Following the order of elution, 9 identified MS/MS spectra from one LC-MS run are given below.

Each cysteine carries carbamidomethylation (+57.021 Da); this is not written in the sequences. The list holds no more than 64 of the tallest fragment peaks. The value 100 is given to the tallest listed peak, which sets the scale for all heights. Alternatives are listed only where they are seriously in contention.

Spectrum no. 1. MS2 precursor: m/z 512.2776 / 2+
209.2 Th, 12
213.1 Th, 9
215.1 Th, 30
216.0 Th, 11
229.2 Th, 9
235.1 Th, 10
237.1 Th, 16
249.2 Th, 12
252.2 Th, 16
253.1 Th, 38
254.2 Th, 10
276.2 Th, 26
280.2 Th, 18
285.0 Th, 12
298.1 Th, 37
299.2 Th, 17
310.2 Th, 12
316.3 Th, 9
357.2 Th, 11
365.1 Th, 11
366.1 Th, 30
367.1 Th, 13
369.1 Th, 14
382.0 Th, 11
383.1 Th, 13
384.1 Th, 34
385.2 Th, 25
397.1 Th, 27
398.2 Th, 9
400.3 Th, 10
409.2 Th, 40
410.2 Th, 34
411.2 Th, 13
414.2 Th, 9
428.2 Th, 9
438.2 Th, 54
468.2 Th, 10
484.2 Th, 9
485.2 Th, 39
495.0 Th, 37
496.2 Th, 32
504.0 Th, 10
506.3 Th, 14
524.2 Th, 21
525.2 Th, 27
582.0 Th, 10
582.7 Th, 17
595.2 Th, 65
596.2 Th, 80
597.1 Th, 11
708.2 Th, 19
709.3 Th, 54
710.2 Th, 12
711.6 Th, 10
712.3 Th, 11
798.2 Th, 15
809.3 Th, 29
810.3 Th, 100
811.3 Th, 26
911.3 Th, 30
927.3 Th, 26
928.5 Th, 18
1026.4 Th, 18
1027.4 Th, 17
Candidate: LTTLADYAR
Assignment confidence: secure
Molecular formula: C45H74N12O15; Intensity explained: 17%; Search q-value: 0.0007; Order taken from the database: L1-T2, Y7-R9
Interpreted peaks:
ion	m/z
b2	215.1
b3-18 or y5(2+)	298.1
y3	409.2
y4	524.2
y5	595.2
y6	708.2
y7	809.3

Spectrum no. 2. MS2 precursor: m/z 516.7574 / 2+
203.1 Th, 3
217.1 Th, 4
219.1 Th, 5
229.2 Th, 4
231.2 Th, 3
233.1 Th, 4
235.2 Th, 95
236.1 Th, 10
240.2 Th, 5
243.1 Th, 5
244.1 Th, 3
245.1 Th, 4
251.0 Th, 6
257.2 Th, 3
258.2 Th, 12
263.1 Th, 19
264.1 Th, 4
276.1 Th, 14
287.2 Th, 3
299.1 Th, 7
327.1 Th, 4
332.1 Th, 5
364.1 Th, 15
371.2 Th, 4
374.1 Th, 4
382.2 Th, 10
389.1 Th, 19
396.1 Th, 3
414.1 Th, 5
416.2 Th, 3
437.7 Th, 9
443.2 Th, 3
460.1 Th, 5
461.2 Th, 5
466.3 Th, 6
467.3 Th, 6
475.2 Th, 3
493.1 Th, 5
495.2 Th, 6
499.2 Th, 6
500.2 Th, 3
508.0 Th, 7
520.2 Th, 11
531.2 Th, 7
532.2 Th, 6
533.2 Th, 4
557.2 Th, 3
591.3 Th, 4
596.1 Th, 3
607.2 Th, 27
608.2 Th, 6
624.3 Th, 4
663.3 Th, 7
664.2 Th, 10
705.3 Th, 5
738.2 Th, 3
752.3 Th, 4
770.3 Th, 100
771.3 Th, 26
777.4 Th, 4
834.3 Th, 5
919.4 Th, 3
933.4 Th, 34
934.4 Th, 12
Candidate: VYYSMLEK
Assignment confidence: secure
Molecular formula: C48H73N9O14S; Intensity explained: 62%; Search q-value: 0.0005; Order taken from the database: E7-K8
Interpreted peaks:
ion	m/z
a2	235.2
b2-18	245.1
y2-18	258.2
b2	263.1
y2	276.1
y3-18	371.2
y3	389.1
b4-18	495.2
y4	520.2
y5	607.2
y5 isotope	608.2
y6-18	752.3
y6	770.3
y6 isotope	771.3
y7	933.4
y7 isotope	934.4

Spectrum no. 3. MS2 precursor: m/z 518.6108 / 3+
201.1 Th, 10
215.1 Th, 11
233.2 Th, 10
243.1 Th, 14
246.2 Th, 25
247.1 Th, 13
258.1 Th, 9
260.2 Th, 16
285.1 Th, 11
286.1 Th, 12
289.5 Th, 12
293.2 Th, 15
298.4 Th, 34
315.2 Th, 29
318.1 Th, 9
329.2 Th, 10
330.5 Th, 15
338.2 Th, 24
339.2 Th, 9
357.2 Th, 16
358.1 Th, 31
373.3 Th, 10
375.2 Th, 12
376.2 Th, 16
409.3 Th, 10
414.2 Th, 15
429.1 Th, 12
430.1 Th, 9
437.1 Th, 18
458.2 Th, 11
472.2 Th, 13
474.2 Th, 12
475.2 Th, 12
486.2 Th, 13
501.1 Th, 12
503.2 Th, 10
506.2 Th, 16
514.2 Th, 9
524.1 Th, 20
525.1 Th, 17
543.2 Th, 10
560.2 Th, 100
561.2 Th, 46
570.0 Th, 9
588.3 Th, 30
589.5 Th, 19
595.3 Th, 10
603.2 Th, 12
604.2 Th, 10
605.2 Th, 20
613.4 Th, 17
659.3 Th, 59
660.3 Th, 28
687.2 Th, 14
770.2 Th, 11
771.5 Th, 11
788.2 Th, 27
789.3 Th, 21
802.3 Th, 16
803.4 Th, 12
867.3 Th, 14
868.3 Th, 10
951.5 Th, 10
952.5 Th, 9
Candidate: AEHVSVEDVNTIIK
Assignment confidence: secure
Molecular formula: C67H112N18O24; Intensity explained: 19%; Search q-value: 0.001; Order taken from the database: A1-V4, V6-E7, I13-K14
Interpreted peaks:
ion	m/z
y2-17	243.1
y2	260.2
y3	373.3
b4	437.1
y4	474.2
b5-18	506.2
b5	524.1
y5	588.3
a6	595.3
b6-18	605.2
y7	802.3
b8	867.3
b8 isotope	868.3

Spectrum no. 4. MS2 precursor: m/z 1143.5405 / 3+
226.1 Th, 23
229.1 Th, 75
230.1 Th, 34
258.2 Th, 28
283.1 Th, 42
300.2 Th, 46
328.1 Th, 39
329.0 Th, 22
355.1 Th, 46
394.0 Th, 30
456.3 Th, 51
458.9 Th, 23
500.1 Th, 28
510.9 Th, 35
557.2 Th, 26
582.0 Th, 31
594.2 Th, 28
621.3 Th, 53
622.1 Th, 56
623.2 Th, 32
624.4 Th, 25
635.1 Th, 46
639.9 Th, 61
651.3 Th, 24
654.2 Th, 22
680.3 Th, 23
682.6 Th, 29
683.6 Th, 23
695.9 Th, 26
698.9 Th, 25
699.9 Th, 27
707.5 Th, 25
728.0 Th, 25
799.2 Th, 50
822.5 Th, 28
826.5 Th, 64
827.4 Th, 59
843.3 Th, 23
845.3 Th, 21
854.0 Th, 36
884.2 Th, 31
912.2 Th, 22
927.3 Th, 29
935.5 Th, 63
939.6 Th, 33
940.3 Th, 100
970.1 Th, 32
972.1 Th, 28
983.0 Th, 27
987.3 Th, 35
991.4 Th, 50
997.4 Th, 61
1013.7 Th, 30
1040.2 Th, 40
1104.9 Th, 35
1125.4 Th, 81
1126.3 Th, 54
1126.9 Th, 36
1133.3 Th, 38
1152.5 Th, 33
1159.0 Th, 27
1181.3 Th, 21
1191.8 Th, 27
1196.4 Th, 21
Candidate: GGNVEEAAYTGDGEHVNSDFLNGLHKQEAIEK
Assignment confidence: probable
Molecular formula: C146H222N42O54; Intensity explained: 14%; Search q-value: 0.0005; Order taken from the database: G1-N3, E5-D12, H15-N22, G23-H25, K26-K32
Interpreted peaks:
ion	m/z
b3	229.1
y2-18	258.2
b4	328.1
y7	845.3
y18(2+)	1040.2
y19(2+)	1104.9
y20(2+)	1133.3
y10	1152.5
b23-17(2+) or b23-18(2+)	1159.0

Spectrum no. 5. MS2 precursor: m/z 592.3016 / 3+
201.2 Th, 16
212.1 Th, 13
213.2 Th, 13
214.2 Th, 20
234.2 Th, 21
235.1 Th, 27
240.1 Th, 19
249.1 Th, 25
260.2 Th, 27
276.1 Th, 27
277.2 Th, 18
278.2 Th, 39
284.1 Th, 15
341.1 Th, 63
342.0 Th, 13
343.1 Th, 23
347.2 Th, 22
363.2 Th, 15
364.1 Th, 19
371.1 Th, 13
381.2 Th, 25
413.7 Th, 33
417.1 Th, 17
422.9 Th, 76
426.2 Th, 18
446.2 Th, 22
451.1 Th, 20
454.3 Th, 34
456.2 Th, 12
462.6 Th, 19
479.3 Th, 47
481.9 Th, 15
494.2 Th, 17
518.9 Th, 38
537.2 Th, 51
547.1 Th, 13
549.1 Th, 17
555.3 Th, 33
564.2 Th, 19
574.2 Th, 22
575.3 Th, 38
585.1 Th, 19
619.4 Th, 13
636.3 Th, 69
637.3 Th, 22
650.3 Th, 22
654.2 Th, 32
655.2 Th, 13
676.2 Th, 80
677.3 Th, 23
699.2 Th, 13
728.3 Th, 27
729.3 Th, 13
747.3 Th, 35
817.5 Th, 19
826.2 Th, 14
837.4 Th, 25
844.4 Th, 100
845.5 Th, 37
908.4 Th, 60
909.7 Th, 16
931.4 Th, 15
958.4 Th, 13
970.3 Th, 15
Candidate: PDQLTVYNPATGEEIK
Assignment confidence: secure
Molecular formula: C78H123N19O28; Intensity explained: 47%; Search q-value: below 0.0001; Order taken from the database: P1-D2, G12-E14, I15-K16
Interpreted peaks:
ion	m/z
b2	213.2
y2	260.2
b3	341.1
y3-18	371.1
y8(2+)	422.9
b4	454.3
b5-18	537.2
b5	555.3
y5	575.3
b6-18	636.3
b6-18 isotope	637.3
b6	654.2
b6 isotope	655.2
y6	676.2
y6 isotope	677.3
y7	747.3
b7	817.5
y8	844.4
y8 isotope	845.5
b8	931.4
y9	958.4

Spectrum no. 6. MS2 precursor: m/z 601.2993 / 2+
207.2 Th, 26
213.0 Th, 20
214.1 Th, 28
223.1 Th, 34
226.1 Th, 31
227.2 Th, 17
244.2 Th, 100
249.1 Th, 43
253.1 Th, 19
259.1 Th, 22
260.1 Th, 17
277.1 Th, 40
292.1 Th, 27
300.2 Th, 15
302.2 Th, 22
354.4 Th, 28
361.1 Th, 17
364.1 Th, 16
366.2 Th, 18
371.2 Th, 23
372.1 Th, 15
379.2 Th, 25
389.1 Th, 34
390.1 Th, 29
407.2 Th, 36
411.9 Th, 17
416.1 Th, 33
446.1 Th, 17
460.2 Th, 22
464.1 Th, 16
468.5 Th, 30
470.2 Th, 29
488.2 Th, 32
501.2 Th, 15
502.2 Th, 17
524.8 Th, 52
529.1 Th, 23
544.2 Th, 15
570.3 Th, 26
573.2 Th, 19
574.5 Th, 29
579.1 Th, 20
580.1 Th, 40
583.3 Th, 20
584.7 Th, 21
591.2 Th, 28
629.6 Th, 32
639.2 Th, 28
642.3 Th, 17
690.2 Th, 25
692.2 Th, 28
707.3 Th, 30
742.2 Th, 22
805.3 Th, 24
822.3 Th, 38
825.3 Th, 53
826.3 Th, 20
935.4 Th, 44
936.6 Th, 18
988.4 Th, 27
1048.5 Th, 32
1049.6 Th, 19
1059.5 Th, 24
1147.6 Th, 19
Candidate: AAAYWDTYLK
Assignment confidence: probable
Molecular formula: C58H80N12O16; Intensity explained: 10%; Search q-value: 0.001; Order taken from the database: D6-K10
Interpreted peaks:
ion	m/z
b3	214.1
y5	639.2
y6	825.3
y6 isotope	826.3
y7	988.4
y8	1059.5

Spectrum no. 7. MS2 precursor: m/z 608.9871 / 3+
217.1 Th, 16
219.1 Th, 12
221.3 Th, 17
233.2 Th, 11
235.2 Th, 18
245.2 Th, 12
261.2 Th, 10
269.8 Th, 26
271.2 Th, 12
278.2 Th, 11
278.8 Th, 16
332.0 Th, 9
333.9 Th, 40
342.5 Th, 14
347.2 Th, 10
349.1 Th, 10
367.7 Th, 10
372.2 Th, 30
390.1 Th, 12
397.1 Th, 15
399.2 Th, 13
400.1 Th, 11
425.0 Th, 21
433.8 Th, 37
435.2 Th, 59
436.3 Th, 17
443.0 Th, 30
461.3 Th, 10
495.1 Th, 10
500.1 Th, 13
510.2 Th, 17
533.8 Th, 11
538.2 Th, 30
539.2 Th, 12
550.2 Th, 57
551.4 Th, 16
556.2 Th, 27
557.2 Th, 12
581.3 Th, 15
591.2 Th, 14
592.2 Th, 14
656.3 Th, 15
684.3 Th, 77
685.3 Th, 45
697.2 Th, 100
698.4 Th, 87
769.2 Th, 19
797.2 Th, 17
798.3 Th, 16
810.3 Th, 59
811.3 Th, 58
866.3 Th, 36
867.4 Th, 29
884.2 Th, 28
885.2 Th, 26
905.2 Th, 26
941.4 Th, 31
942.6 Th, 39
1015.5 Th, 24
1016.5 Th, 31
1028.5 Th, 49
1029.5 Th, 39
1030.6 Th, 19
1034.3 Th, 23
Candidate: RNTPSQLSMLFDFLR
Assignment confidence: secure
Molecular formula: C81H129N23O23S; Intensity explained: 46%; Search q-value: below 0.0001; Order taken from the database: R1-T3, L14-R15
Interpreted peaks:
ion	m/z
b4(2+)	235.2
b5(2+)	278.8
y5(2+)	349.1
b3	372.2
b7-18(2+)	390.1
b7(2+)	399.2
b8-18(2+)	433.8
y3	435.2
y3 isotope	436.3
y4	550.2
b5	556.2
b5 isotope	557.2
a6	656.3
b6	684.3
b6 isotope	685.3
y5	697.2
b13(2+)	769.2
y6	810.3
y7	941.4
b9	1015.5
y8	1028.5
y8 isotope	1029.5

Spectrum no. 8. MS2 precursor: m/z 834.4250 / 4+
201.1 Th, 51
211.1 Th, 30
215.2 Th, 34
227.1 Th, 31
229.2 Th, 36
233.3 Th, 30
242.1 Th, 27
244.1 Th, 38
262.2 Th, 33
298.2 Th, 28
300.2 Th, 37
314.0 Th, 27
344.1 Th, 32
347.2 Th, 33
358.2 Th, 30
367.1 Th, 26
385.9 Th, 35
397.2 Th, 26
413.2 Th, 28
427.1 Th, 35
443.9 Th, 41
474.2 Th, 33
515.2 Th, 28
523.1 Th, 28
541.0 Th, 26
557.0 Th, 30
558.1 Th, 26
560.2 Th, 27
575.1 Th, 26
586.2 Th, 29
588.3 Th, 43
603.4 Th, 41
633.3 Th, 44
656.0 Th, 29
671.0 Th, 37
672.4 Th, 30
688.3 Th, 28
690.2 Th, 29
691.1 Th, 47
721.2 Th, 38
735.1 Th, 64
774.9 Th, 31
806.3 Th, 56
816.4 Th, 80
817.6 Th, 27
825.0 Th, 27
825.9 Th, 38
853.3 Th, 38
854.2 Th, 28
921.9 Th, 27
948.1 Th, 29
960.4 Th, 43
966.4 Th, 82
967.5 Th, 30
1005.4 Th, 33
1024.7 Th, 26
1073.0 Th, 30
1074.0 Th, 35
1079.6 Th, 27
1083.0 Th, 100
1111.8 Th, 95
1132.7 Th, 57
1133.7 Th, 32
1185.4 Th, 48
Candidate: RISFEYGLFGGVNDQVEHAEELADLLEGVK
Assignment confidence: probable
Molecular formula: C149H228N38O49; Intensity explained: 23%; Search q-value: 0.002; Order taken from the database: R1-E5, Y6-G7, G11-V12, D14-K30
Interpreted peaks:
ion	m/z
a2	242.1
b10(2+)	586.2
b5	633.3
b7	853.3
y17(2+)	948.1
b8	966.4
b8 isotope	967.5
y18(2+)	1005.4
y20(2+)	1083.0
y21(2+)	1111.8
y22(2+)	1185.4

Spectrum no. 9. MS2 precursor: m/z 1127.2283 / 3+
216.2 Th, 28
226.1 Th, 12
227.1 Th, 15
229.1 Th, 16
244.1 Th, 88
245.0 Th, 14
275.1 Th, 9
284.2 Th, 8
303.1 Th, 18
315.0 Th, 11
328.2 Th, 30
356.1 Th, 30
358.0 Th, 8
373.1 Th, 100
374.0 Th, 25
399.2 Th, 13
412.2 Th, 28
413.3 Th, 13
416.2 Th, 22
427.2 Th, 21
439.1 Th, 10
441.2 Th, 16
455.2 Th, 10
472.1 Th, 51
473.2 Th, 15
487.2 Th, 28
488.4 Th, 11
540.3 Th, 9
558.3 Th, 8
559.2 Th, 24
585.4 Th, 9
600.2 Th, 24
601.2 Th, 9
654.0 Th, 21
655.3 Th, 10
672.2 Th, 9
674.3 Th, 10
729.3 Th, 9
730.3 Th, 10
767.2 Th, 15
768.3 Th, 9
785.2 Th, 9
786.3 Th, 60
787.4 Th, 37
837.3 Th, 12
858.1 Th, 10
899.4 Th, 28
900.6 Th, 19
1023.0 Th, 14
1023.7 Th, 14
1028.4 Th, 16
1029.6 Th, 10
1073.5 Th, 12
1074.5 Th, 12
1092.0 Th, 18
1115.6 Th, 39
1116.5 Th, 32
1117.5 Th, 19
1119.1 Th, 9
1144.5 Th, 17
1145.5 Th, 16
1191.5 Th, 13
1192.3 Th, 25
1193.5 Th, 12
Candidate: TLGFFEHQLALFDSQTDWQSEIGELALQR
Assignment confidence: probable
Molecular formula: C153H227N39O48; Intensity explained: 38%; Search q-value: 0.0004; Order taken from the database: T1-L9, L11-Q19, Q28-R29
Interpreted peaks:
ion	m/z
a3	244.1
y2	303.1
y3	416.2
y4	487.2
y4 isotope	488.4
y10(2+)	558.3
y5	600.2
y5 isotope	601.2
y6	729.3
y7	786.3
y7 isotope	787.4
y8	899.4
y8 isotope	900.6
y9	1028.4
y9 isotope	1029.6
b9	1073.5
y10	1115.6
y10 isotope	1116.5
b10	1144.5

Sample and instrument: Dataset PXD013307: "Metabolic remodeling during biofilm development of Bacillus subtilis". Sampled organism(s): Bacillus subtilis subsp. subtilis NCIB 3610 = ATCC 6051 = DSM 10. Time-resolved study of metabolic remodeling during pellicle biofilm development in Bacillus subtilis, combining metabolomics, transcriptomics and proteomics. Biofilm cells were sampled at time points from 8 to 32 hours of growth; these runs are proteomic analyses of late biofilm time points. Sample details: strain: NCIB 3610; material: pellicle biofilm cells; time: 32 h. The sample was digested using trypsin. The method of fragmentation was HCD. Low-resolution MS/MS; allow 0.5 m/z on fragment masses.